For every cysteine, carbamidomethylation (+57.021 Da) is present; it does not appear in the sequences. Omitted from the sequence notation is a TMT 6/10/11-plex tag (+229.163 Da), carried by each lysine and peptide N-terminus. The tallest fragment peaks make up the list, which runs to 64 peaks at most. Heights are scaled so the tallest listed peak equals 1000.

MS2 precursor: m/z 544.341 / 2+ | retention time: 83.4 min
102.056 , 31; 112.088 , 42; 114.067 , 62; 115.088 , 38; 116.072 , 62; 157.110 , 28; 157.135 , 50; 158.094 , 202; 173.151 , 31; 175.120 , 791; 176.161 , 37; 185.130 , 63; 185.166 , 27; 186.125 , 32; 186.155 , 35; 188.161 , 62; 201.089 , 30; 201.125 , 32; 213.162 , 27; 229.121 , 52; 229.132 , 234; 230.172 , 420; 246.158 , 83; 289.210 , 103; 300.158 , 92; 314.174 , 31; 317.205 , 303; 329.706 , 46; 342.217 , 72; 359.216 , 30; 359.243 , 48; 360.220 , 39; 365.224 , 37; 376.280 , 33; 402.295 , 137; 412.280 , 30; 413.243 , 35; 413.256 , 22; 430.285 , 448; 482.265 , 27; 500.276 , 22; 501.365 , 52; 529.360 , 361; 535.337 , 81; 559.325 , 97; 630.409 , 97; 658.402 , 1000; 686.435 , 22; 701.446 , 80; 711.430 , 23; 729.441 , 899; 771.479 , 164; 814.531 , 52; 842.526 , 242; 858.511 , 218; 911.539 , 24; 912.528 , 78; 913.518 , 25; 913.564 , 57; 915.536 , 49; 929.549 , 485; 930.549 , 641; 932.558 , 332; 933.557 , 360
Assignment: SIVEALAR
Estimated confidence: very high
Intensity explained: 65%
Bond coverage: 6 of 7
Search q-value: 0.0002
Species: Desulfitobacterium hafniense
Precursor neutral mass: 1086.667 Da
Residues the ladder does not order: I2-V3
Peak identities:
m/z 102.056: immonium E
m/z 112.088: immonium R-NH3
m/z 157.110: y1-H2O+
m/z 157.135: internal-AL-CO
m/z 158.094: y1-NH3+
m/z 175.120: y1+
m/z 185.130: internal-AL
m/z 185.166: internal-IV-CO
m/z 201.089: internal-EA
m/z 201.125: internal-VE-CO
m/z 213.162: internal-IV
m/z 229.121: internal-VE
m/z 229.132: y2-NH3+
m/z 230.172: tag ion
m/z 246.158: y2+
m/z 289.210: a1+
m/z 300.158: internal-VEA
m/z 314.174: internal-EAL
m/z 317.205: b1+
m/z 342.217: y3-NH3+
m/z 359.243: y3+
m/z 402.295: a2+
m/z 412.280: b2-H2O+
m/z 413.243: internal-IVEA
m/z 413.256: y4-NH3+
m/z 501.365: a3+
m/z 529.360: b3+
m/z 535.337: p-H2O++
m/z 559.325: y5+
m/z 630.409: a4+
m/z 658.402: b4+
m/z 701.446: a5+
m/z 711.430: b5-H2O+
m/z 729.441: b5+
m/z 771.479: y7+
m/z 814.531: a6+
m/z 842.526: b6+
m/z 913.564: b7+

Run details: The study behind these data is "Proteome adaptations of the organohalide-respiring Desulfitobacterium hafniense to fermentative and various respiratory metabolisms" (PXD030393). Sample from Desulfitobacterium hafniense DCB-2. Sample details: strain: DCB-2; material: cells; extract: OFF-Gel peptide fraction; fraction: 07. The peptides come from proteins digested with trypsin. For these measurements the instrument was Orbitrap Fusion Lumos and fragmentation was done by HCD.